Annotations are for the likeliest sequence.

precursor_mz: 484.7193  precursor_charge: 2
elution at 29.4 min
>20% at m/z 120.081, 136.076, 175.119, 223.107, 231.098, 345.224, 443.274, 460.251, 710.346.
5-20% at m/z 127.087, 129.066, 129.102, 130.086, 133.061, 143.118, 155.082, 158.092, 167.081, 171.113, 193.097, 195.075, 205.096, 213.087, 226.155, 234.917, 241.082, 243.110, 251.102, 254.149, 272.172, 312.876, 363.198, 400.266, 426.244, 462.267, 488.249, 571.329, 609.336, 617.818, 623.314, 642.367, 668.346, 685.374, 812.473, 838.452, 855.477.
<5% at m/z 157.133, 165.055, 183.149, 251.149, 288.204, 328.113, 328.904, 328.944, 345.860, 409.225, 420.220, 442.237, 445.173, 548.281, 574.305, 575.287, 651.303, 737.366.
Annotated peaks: 136.08 is Y immonium, 345.22 is y3, 175.12 is y1, 460.25 is y4, 710.35 is y6, 223.11 is internal SY-CO, 231.10 is a2, 623.31 is y5, 241.08 is b2-H2O, 171.11 is internal GI, 143.12 is internal GI-CO, 158.09 is y1-NH3, 251.10 is internal SY, 328.11 is b3-H2O, 442.24 is y4-H2O, 288.20 is y2
Sequence: EESYDGIR
Probability: 0.99
Elemental formula: C40H61N11O17; Precursor error: -0.7 ppm; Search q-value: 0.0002; From protein: Coronin (PTSG_01270, F2TZV2); Protein's organism: Salpingoeca rosetta; Measured neutral mass: 967.424 Da; Residues the ladder does not order: none

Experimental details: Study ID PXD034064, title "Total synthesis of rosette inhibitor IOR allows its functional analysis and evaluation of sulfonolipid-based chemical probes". Protease for the digest: trypsin.